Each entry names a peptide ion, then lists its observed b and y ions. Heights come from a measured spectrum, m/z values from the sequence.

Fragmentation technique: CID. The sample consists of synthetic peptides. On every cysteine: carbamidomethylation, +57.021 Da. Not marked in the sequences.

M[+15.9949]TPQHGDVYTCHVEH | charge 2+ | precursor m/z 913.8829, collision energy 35
285.119 3 y2+
474.202 4 b4+
521.247 3 y4+
522.732 1 y8++
611.261 6 b5+
653.763 2 b11++
668.282 11 b6+
677.286 15 y11++
681.277 12 y5+
722.293 12 b12++
782.325 19 y6+
783.309 20 b7+
789.841 100 y13++
836.348 92 b14++
840.365 7 y14++
882.377 96 b8+
945.388 13 y7+
1044.457 13 y8+
1045.441 26 b9+
1216.505 18 y10+
1306.519 5 b11+
1353.564 13 y11+
1443.578 4 b12+
1542.646 5 b13+
1578.675 2 y13+
1671.689 2 b14+

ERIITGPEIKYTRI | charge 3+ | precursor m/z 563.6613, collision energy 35
286.151 3 b2+
340.708 18 y5++
384.224 3 b7++
389.251 15 y3+
397.250 30 y6++
399.235 3 b3+
448.745 3 b8++
461.771 2 y7++
505.287 5 b9++
510.298 15 y8++
512.319 12 b4+
538.809 13 y9++
552.314 100 y4+
569.335 2 b10++
589.332 13 y10++
613.367 10 b5+
645.874 5 y11++
650.867 5 b11++
670.388 23 b6+
680.409 50 y5+
701.390 8 b12++
702.417 15 y12++
767.441 8 b7+
779.441 12 b13++
780.467 5 y13++
793.493 15 y6+
896.484 68 b8+
922.536 3 y7+
1009.568 25 b9+

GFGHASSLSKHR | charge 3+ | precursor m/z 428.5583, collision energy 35
156.593 5 y2++
175.119 13 y1+
205.097 9 b2+
262.119 3 b3+
264.156 5 y4++
312.178 21 y2+
320.698 5 y5++
364.214 4 y6++
379.185 2 b8++
399.178 13 b4+
407.730 16 y7++
422.701 85 b9++
440.273 6 y3+
443.249 35 y8++
470.215 4 b5+
486.749 3 b10++
511.778 24 y9++
527.305 20 y4+
540.289 100 y10++
555.278 8 b11++
557.247 3 b6+
613.823 2 y11++
640.389 2 y5+
644.279 3 b7+
727.421 2 y6+
757.363 4 b8+
814.453 3 y7+
844.395 5 b9+
885.490 2 y8+
972.490 3 b10+

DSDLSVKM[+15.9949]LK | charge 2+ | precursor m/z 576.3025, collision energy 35
203.066 3 b2+
260.197 6 y2+
318.093 51 b3+
361.217 9 y6++
407.232 26 y3+
417.760 77 y7++
431.177 11 b4+
475.273 43 y8++
518.209 9 b5+
518.789 91 y9++
535.327 69 y4+
617.278 6 b6+
634.396 34 y5+
721.428 100 y6+
834.512 20 y7+
892.408 9 b8+
949.539 9 y8+
1005.492 17 b9+

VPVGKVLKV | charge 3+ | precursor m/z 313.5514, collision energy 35
197.128 3 b2+
229.670 5 y4++
290.694 1 b6++
359.265 2 y3+
371.763 20 y7++
411.284 2 b8++
420.289 100 y8++
458.334 6 y4+
481.313 2 b5+

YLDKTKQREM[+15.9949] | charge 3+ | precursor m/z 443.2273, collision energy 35
277.155 11 b2+
290.131 1 y4++
375.213 2 b6++
392.182 4 b3+
404.703 4 y6++
451.197 2 y3+
468.750 16 y7++
517.293 11 b8++
526.264 100 y8++
579.255 5 y4+
581.814 2 b9++
582.806 62 y9++

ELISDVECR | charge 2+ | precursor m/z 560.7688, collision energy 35
175.119 3 y1+
243.134 17 b2+
335.150 26 y2+
339.647 3 y5++
356.218 11 b3+
383.163 3 y6++
439.705 28 y7++
443.250 3 b4+
464.192 67 y3+
496.247 1 y8++
657.345 6 b6+
678.288 31 y5+
765.320 100 y6+
786.388 3 b7+
878.404 29 y7+
946.419 1 b8+

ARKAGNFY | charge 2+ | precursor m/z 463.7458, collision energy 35
182.081 32 y1+
228.146 24 b2+
299.675 12 b6++
329.150 100 y2+
356.240 52 b3+
373.209 96 b7++
427.278 24 b4+
428.227 8 y7++
443.193 4 y3+
484.299 20 b5+
598.342 100 b6+
699.346 16 y6+
745.410 32 b7+

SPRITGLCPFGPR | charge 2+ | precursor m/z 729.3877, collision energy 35
272.172 4 y2+
306.677 9 b6++
329.193 11 y3+
341.193 15 b3+
367.176 2 y6++
423.718 1 y7++
443.234 2 b8++
452.229 5 y8++
454.277 7 b4+
476.262 4 y4+
491.761 3 b9++
555.325 7 b5+
559.295 6 y10++
565.295 4 b10++
573.314 39 y5+
593.805 15 b11++
612.346 14 b6+
637.345 55 y11++
642.332 12 b12++
685.872 26 y12++
733.345 18 y6+
846.429 13 y7+
885.461 47 b8+
903.451 55 y8+
982.514 3 b9+
1004.498 100 y9+
1117.582 92 y10+
1129.582 37 b10+
1186.604 30 b11+
1283.656 8 b12+

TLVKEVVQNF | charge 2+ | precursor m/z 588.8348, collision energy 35
215.139 14 b2+
280.129 24 y2+
314.207 10 b3+
385.245 7 b7++
408.188 28 y3+
432.235 3 y7++
442.302 14 b4+
449.274 14 b8++
481.769 7 y8++
506.295 86 b9++
507.256 100 y4+
538.311 3 y9++
571.345 48 b5+
670.413 52 b6+
735.367 7 y6+
769.482 52 b7+
863.462 14 y7+
897.540 45 b8+
962.531 21 y8+
1011.583 24 b9+

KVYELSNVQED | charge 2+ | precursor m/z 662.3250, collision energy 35
228.171 2 b2+
263.087 12 y2+
391.146 27 y3+
467.256 4 b8++
490.214 8 y4+
520.277 16 b4+
531.285 8 b9++
595.806 100 b10++
604.257 17 y5+
633.361 70 b5+
691.289 38 y6+
720.393 21 b6+
804.373 17 y7+
834.436 13 b7+
933.416 76 y8+
1061.563 71 b9+
1096.479 5 y9+